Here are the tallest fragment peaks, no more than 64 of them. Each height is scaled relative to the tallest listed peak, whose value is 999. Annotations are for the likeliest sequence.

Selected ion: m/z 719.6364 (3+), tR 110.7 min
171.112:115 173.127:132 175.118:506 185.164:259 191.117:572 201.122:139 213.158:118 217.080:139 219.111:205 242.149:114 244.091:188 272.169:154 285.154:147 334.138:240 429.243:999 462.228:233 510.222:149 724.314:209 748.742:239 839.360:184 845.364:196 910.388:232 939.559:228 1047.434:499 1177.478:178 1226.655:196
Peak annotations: y(1) +R (175.118); y(4) +GTE (462.228); y(6) +FD (724.314); y(7) +D (839.360); y(8) +A (910.388); y(9) +H (1047.434); b(2) +FA (219.111); b(3) +D (334.138); a(2) (191.117); int. DAG (244.091)
Match: FADAGVM[Oxidation]C[Carbamidomethyl]IEHADFDGTER (fairly confident, 90%)
Molecular formula: C90H133N25O33S2 | Calculated monoisotopic mass: 2155.8939 Da | Error: -3.0 ppm | Matched intensity: 47% | Cleavages seen: 8 of 18 | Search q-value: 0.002 | Residues the ladder does not order: F1-A2, A4-E10, F14-D15, G16-E18

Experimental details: Shipboard incubation experiments with natural coastal Antarctic phytoplankton communities tested whether zinc, iron and vitamin B12 limit growth. Seawater was amended with iron, zinc, B12, combinations, or the iron chelator desferrioxamine B, and the biomass was analysed by metaproteomics to detect zinc and iron stress proteins. The sample: organism: marine phytoplankton community (marine metagenome); material: seawater particulate biomass on GFF filter; setting: coastal Antarctic surface ocean, shipboard incubation. The digest was prepared with trypsin. Data were collected on Orbitrap Fusion.